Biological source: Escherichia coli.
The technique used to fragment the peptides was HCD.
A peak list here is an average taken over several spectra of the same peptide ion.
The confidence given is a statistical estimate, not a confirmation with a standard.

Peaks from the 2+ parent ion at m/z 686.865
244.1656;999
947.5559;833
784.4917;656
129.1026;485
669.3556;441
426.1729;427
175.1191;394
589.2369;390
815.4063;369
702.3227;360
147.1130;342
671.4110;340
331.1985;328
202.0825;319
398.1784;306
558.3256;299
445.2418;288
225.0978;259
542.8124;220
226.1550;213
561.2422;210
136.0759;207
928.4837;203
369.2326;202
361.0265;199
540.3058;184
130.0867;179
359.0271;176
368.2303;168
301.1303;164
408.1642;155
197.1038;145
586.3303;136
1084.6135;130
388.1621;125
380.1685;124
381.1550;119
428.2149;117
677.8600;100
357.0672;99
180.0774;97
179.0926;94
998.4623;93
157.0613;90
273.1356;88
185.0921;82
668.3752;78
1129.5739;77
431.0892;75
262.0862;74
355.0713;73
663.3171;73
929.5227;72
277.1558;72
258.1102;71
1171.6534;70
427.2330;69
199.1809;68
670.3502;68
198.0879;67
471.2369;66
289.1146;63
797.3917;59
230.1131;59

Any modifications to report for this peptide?
No, none to report.

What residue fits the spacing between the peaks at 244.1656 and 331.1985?
The distance between the peaks is 87.0329, which fits the residue mass of serine (S), 87.0320.

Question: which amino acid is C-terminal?
K = lysine.

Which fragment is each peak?
  129.1026 y1-H2O
  130.0867 y1-NH3
  136.0759 immonium Y
  147.1130 y1
  185.0921 SP internal
  197.1038 SH-CO internal
  202.0825 b2
  225.0978 SH internal
  226.1550 y2-H2O
  244.1656 y2
  273.1356 HY-CO internal
  277.1558 YL internal
  289.1146 b3
  301.1303 HY internal
  331.1985 y3
  388.1621 SHY internal
  398.1784 a4
  408.1642 b4-H2O
  426.1729 b4
  427.2330 y4-H2O
  428.2149 y4-NH3
  445.2418 y4
  542.8124 y9++
  558.3256 y5
  561.2422 a5
  586.3303 y10++
  589.2369 b5
  671.4110 y6
  677.8600 parent-H2O++
  702.3227 b6
  784.4917 y7
  797.3917 b7-H2O
  815.4063 b7
  928.4837 b8
  947.5559 y8
  1084.6135 y9
  1129.5739 b10
  1171.6534 y10

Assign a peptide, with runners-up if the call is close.
SNSHYLLINSPK
Confidence in the match: very strong
Other contenders: none

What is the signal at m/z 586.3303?
Identity of m/z 586.3303: y10++ - the last 10 residues (SHYLLINSPK), charge 2+.

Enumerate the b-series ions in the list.
b2, b3, b4, b5, b6, b7, b8 and b10.

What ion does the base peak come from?
The ion y2 accounts for m/z 244.1656: the last 2 residues (PK), charge 1+.